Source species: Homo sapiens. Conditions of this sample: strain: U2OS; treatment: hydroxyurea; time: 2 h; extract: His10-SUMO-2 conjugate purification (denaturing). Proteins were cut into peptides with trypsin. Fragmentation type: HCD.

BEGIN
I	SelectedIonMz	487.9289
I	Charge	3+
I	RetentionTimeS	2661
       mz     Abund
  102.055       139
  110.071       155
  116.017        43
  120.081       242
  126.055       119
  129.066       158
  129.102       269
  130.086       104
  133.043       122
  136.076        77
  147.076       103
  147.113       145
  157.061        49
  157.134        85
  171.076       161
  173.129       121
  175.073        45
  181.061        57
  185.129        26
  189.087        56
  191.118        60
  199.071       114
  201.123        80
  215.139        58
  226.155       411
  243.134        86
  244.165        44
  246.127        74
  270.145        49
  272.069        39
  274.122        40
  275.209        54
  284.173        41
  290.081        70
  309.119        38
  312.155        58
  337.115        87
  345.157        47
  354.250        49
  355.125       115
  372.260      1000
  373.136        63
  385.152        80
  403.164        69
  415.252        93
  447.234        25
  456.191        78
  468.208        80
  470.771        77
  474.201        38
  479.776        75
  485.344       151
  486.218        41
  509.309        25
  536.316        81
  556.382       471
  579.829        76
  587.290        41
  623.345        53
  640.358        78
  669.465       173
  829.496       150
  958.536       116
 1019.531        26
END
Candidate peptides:
* ESSSLEC(cam)IAIPKK (90%)
Modified residues: carbamidomethylation on C7
Chemical formula: C62H108N16O22S
Monoisotopic mass: 1460.7545 Da
Protein: E3 SUMO-protein ligase ZNF451 (ZNF451, Q9Y4E5)
Location: 435-447
Species: Homo sapiens
Observed mass: 1460.765 Da
Fragment assignments: a1 at 102.06; y1-H2O at 129.10; y1-NH3 at 130.09; immonium C(cam) at 133.04; int(SS-CO) at 147.08; y1 at 147.11; int(SS-H2O) at 157.06; int(IA-CO) at 157.13; int(SL-CO) at 173.13; int(SS) at 175.07; int(IA) at 185.13; a2 at 189.09; b2-H2O at 199.07; int(SL) at 201.12; int(LE-CO) at 215.14; int(PK) at 226.16; int(LE) at 243.13; int(C(cam)I-CO) at 246.13; int(EC(cam)-H2O) at 272.07; int(C(cam)I) at 274.12; y2 at 275.21; int(EC(cam)) at 290.08; int(C(cam)IA) at 345.16; y3-H2O at 354.25; y3 at 372.26; b4-H2O at 373.14; int(LEC(cam)-H2O) at 385.15; int(LEC(cam)) at 403.16; y7++ at 415.25; y8-H2O++ at 470.77; int(EC(cam)IA) at 474.20; y8++ at 479.78; y4 at 485.34; b5-H2O at 486.22; y9++ at 536.32; y5 at 556.38; y10++ at 579.83; y11++ at 623.35; y6 at 669.47; y7 at 829.50; y8 at 958.54